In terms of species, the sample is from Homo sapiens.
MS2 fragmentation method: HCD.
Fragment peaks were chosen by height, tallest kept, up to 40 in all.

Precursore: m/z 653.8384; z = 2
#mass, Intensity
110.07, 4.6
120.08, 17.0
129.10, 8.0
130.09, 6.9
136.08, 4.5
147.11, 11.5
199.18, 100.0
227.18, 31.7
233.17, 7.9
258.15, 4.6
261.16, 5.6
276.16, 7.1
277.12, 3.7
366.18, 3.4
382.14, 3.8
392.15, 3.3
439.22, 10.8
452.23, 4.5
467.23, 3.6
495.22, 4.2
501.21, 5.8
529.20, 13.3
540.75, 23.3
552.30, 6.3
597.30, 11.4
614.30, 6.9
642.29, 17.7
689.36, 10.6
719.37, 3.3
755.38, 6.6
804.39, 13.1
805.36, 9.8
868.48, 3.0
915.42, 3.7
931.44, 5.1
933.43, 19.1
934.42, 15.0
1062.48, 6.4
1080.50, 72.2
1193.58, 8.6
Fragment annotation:
y1 147.11
y2 276.16
y3 439.22
y4 552.30
y5 689.36
y6 804.39
y7 933.43
y8 1080.50
y8(2+) 540.75
y9 1193.58
y9(2+) 597.30
b2 227.18
b6 755.38
y1-H2O 129.10
y1-NH3 130.09
y2-H2O 258.15
y7-H2O 915.42
y8-H2O 1062.48
a2 199.18
int(IF-CO) 233.17
int(IF) 261.16
int(FE) 277.12
int(DHI) 366.18
int(EDH) 382.14
int(FED) 392.15
int(FEDH) 529.20
Imm-H 110.07
Imm-F 120.08
Imm-Y 136.08
Peptide matches:
- LIFEDHIYEK (0.99)
Mods: none
Monoisotopic mass: 1305.6605 Da
Mass error: +1.3 ppm
Bond coverage: 9 of 9
Organism: Homo sapiens
Measured neutral mass: 1305.662 Da
Order taken from the database: none